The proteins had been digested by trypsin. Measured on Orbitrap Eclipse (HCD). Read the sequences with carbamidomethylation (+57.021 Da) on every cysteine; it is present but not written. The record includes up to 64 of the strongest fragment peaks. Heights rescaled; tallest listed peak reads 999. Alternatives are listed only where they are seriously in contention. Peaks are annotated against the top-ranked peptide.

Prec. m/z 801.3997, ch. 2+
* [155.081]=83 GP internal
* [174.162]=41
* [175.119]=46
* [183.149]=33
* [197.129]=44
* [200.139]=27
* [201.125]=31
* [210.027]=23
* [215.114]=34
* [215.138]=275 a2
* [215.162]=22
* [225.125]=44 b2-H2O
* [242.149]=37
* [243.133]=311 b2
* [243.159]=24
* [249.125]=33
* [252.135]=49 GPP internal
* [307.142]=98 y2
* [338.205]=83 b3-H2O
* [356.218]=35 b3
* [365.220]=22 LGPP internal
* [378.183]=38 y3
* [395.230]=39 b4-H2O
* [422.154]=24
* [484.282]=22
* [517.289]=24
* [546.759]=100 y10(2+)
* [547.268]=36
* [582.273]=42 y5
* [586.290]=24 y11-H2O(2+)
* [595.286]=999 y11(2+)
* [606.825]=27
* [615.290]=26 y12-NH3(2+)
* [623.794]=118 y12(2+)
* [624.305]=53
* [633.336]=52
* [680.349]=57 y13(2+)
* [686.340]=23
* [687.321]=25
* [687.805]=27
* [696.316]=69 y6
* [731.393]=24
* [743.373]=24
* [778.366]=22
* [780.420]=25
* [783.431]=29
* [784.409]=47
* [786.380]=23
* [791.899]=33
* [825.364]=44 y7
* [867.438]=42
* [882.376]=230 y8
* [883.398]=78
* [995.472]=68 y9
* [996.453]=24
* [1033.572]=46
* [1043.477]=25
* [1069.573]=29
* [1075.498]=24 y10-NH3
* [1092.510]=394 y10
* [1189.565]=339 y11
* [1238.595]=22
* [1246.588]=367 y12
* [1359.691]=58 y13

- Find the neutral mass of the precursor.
  Result 1600.785 Da; calc: (m/z − 1.00728) × 2.

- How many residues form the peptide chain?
  A total of 15 residues.

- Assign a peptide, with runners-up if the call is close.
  {"ELLGPPLGENGFACK": 0.99}

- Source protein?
  E3 SUMO-protein ligase RanBP2 (Ranbp2, A0A8C2QC64), residues 1383 to 1397 (other genes whose proteins hold it: 1).

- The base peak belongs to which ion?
  It is y11(2+) at m/z 595.286: the last 11 residues (PPLGENGFACK), charge 2+.

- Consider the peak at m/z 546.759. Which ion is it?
  m/z 546.759 is y10(2+): the last 10 residues (PLGENGFACK), charge 2+.